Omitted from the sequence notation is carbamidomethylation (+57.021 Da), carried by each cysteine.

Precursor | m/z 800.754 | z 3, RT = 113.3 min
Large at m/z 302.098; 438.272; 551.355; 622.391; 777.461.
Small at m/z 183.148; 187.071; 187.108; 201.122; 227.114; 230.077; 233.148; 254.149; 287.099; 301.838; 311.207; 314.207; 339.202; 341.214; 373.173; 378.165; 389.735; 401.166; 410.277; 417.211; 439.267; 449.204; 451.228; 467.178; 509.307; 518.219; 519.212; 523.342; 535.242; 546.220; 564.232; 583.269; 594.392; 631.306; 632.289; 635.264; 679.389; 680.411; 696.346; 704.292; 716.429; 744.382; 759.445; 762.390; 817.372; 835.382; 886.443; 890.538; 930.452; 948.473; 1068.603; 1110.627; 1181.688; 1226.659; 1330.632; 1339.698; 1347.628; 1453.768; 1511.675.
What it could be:
#1 GEDVYASLLLNDGYLPGALVLAH 99%
Chemical formula: C110H170N26O34
Theoretical neutral mass: 2399.2373 Da
Protein: glycogenin glucosyltransferase (SMACR_06637, A0A8S8ZK61)
Species: Sordaria macrospora
Measured neutral mass: 2399.240 Da
Explained peaks:
ion	m/z
b2	187.071
internal SL	201.122
y2	227.114
internal ND	230.077
internal NDG	287.099
b3	302.098
internal SLL	314.207
internal LPGA	339.202
a4	373.173
internal DVY	378.165
b4	401.166
internal PGALV	438.272
y4	439.267
internal DVYA	449.204
b5-H2O	546.220
internal PGALVL	551.355
b5	564.232
b6	635.264
y7	680.411
b7-H2O	704.292
y8	777.461
b8-H2O	817.372
b8	835.382
y9	890.538
b9-H2O	930.452
b9	948.473
y11	1110.627
b13-NH3	1330.632
y13	1339.698
b13	1347.628

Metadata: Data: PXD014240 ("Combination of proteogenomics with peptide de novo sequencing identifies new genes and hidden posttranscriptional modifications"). The sample was taken from Sordaria macrospora. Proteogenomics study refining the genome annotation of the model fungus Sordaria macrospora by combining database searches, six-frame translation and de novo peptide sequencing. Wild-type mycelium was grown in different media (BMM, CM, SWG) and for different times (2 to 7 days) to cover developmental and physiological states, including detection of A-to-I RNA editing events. Experimental condition: strain: R19027 (wild type); genotype: wild type; genome: PRJNA391581; material: mycelium; time: 7 days; medium: BMM liquid medium; method: trypsin digestion, pH 8. The digest was prepared with trypsin.